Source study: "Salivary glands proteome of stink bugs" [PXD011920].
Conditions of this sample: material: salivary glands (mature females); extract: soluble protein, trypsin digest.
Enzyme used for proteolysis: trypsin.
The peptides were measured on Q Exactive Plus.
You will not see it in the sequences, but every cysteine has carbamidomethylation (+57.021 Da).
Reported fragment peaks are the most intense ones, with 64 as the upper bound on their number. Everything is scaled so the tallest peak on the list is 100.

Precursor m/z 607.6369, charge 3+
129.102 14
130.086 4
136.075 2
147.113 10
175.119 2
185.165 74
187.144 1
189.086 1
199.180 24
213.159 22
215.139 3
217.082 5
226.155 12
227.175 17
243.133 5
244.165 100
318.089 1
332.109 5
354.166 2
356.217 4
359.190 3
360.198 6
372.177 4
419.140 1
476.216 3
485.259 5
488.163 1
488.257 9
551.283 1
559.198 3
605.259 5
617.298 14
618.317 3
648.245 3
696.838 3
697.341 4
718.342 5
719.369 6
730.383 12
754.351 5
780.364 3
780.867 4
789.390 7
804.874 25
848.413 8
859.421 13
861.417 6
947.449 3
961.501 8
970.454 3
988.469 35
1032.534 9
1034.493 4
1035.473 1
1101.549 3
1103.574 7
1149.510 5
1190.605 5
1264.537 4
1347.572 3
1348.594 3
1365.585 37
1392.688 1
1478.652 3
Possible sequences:
  VITDDSSAALETMKDPK [very high]
Elemental formula: C76H129N19O30S
Monoisotopic mass: 1819.8873 Da
Intensity explained: 59%
Backbone bonds with an ion: 13 of 16
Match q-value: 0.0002
Precursor neutral mass: 1819.889 Da
Residues the ladder does not order: D5-S6, T12-K14
Peaks accounted for:
129.102 y1-H2O
130.086 y1-NH3
147.113 y1
185.165 a2
187.144 internal IT-CO
189.086 internal TD-CO
213.159 b2
215.139 internal IT
217.082 internal TD
226.155 y2-H2O
243.133 internal LE
244.165 y2
332.109 internal TDD
359.190 y3
419.140 internal TDDS
476.216 internal TMKD
696.838 y13(2+)
697.341 y13(2+) 13C
719.369 y6
754.351 y14(2+)
780.364 b15-H2O(2+)
780.867 b15-NH3(2+)
804.874 y15(2+)
848.413 y7
861.417 y16(2+)
961.501 y8
1032.534 y9
1103.574 y10
1190.605 y11
Likely also present: LLEELEQGQR [z=2] - y1 175.119, b2 227.175, b3 356.217, y3 360.198, b4 485.259, y4 488.257, y5 617.298, y6 730.383, y7 859.421, y8 988.469, y9 1101.549